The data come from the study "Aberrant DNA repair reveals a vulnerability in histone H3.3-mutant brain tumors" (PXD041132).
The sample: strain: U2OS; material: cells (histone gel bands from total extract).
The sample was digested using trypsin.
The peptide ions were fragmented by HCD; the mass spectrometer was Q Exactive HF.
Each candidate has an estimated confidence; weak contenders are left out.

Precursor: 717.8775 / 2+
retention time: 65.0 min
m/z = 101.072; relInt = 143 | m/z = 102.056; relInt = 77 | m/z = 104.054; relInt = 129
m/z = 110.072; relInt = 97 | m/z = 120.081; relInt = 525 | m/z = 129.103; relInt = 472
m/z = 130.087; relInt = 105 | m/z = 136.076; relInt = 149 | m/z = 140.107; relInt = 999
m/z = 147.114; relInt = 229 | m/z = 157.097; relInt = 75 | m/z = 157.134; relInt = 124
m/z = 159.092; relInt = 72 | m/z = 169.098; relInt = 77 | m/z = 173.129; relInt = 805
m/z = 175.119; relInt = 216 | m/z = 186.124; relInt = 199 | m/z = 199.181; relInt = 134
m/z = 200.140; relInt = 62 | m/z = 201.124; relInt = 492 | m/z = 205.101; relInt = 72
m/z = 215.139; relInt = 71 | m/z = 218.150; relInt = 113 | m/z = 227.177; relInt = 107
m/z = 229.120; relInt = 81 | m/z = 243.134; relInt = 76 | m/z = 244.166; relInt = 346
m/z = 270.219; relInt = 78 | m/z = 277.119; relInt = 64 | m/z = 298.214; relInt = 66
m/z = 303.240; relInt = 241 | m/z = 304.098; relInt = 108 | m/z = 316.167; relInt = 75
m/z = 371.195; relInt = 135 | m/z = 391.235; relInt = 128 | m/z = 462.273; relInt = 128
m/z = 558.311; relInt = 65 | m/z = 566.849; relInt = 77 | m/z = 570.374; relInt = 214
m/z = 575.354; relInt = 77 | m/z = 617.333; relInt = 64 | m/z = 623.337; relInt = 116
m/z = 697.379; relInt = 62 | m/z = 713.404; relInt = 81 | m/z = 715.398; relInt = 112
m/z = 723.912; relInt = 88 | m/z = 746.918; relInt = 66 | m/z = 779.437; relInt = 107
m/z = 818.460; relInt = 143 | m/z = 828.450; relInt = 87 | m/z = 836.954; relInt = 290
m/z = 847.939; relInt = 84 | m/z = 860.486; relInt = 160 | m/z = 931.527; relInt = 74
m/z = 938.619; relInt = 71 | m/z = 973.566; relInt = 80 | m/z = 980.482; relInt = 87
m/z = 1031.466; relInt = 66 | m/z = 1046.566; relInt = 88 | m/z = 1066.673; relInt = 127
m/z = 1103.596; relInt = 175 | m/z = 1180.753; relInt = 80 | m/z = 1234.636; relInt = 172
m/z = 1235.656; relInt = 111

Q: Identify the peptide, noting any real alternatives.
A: TVMGDLGWIAFPK [confident]

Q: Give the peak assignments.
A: immonium M 104.054; immonium F 120.081; y(1)-H2O+ 129.103; y(1)-NH3+ 130.087; y(1)+ 147.114; immonium W 159.092; a(2)+ 173.129; b(2)+ 201.124; y(2)+ 244.166; internal MGD 304.098; internal AFP 316.167; y(3)+ 391.235; y(4)+ 462.273; y(5)+ 575.354; y(7)+ 818.460; y(8)+ 931.527; y(9)+ 1046.566; y(10)+ 1103.596; y(11)+ 1234.636

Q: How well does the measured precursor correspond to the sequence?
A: Theoretical m/z = 717.8761, thus error = +1.9 ppm.